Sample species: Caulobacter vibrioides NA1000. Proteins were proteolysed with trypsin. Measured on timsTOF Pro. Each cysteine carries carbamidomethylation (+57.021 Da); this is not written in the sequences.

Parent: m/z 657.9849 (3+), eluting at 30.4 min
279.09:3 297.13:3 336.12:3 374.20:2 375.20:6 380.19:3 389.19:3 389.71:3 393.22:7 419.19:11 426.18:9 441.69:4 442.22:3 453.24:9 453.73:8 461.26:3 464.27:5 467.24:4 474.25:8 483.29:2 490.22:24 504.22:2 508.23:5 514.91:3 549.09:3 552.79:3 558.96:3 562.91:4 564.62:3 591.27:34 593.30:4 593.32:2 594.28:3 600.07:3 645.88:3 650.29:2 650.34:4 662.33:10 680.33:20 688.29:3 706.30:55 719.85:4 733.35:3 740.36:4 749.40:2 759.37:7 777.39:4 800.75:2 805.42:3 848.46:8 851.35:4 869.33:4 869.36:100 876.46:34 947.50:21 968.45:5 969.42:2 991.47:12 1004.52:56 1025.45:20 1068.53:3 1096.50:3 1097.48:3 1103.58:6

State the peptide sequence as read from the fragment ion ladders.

From precursor m/z 657.9849 and charge 3+, the neutral mass comes to 1970.933 Da.

y ions read from the C-terminal end; the starting point is water plus a proton (19.018):
y(n) 419.19: +400.17 = a gap, not read here
y(n) 490.22: +71.03 = A
y(n) 591.27: +101.05 = T
y(n) 706.30: +115.03 = D
y(n) 869.36: +163.06 = Y
y(n) 968.45: +99.09 = V
y(n) 1025.45: +57.00 = G
y(n) 1096.50: +71.05 = A
Remaining mass between the last y ion and MH+: 875.44 = a gap, not read here

Here is the b series, read from the N-terminus and starting from a proton (1.007):
b(n) 393.22: +392.21 = a gap, not read here
b(n) 464.27: +71.05 = A
b(n) 593.30: +129.03 = E
b(n) 680.33: +87.03 = S
b(n) 777.39: +97.06 = P
b(n) 876.46: +99.07 = V
b(n) 947.50: +71.04 = A
b(n) 1004.52: +57.02 = G
b(n) 1103.58: +99.06 = V

What the steps support is [392.21]AESPVAGVYDTA[400.17]; they leave the rest open.

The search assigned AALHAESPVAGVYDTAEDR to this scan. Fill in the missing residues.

- AALH: calculated 392.217, observed 392.21
- EDR: calculated 400.171, observed 400.17
The whole peptide comes to 1970.933 Da, against 1970.933 measured.

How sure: almost certain
Annotated peaks: b(8)-H2O²⁺ 380.19 | b(8)²⁺ 389.19 | b(4) 393.22 | y(3) 419.19 | y(7)-H2O²⁺ 426.18 | b(5) 464.27 | b(10)²⁺ 474.25 | y(4) 490.22 | y(9)-H2O²⁺ 504.22 | y(5) 591.27 | b(6) 593.30 | b(7)-H2O 662.33 | b(7) 680.33 | y(6)-H2O 688.29 | y(6) 706.30 | b(8)-H2O 759.37 | b(8) 777.39 | y(7)-H2O 851.35 | y(7) 869.36 | b(9) 876.46 | b(10) 947.50 | y(8) 968.45 | b(11) 1004.52 | y(9) 1025.45 | y(10) 1096.50 | b(12) 1103.58